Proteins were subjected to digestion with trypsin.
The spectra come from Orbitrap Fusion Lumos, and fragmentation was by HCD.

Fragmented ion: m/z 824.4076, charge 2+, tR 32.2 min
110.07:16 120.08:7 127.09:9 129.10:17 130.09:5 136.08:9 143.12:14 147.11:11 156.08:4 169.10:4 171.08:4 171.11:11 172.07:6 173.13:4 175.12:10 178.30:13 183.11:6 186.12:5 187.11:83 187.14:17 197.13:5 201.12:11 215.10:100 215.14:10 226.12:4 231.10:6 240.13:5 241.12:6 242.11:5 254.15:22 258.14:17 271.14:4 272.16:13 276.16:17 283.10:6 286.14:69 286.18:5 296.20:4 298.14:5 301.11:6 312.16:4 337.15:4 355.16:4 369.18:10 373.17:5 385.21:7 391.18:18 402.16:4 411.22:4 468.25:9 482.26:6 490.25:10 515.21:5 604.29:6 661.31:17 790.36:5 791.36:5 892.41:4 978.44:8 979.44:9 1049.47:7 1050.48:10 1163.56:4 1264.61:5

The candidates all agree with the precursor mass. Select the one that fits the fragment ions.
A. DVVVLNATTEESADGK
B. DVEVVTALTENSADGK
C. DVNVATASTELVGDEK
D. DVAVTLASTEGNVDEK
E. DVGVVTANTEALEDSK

D. For the b and y ions, the match counts are 2 for A, 2 for B, 4 for C, 12 for D and 3 for E.

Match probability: 0.99
Identified fragments:
129.10: y1-H2O
130.09: y1-NH3
143.12: internal-VA-CO
147.11: y1
171.11: internal-VA
172.07: internal-GN
173.13: internal-VT-CO
183.11: internal-VT-H2O
187.11: a2
187.14: internal-TL-CO
197.13: internal-TL-H2O
201.12: internal-VT
215.10: b2
215.14: internal-TL
231.10: internal-TE
254.15: internal-AVT-H2O
258.14: a3
271.14: internal-GNV
272.16: internal-AVT
276.16: y2
283.10: internal-EGN-H2O
286.14: b3
286.18: internal-TLA
301.11: internal-EGN
373.17: y3-H2O
385.21: b4
391.18: y3
402.16: internal-TEGN
468.25: b5-H2O
490.25: y4
604.29: y5
661.31: y6
790.36: y7
978.44: y9
979.44: y9 iso1
1049.47: y10